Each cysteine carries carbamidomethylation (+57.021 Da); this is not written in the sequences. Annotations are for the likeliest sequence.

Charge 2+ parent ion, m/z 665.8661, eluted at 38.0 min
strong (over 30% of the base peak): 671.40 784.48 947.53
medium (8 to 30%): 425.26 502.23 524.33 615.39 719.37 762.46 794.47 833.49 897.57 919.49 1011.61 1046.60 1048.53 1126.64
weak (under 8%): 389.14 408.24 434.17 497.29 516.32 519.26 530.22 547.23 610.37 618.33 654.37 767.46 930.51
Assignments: 425.26 = y3 | 524.33 = y4 | 671.40 = y5 | 784.48 = y6 | 897.57 = y7 | 1011.61 = y8 | 1126.64 = y9 | 434.17 = b4 | 408.24 = y3-NH3 | 654.37 = y5-NH3 | 767.46 = y6-NH3 | 530.22 = b5-NH3
Candidate: GFDNIIFVHIR
ID confidence: very likely
Error: -1.3 ppm
Bonds covered: 7 of 10
Precursor neutral mass: 1329.718 Da

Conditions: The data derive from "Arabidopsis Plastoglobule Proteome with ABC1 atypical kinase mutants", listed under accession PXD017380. The sample was obtained from Arabidopsis thaliana. Digestion of the proteins employed trypsin. Data were collected on Q Exactive.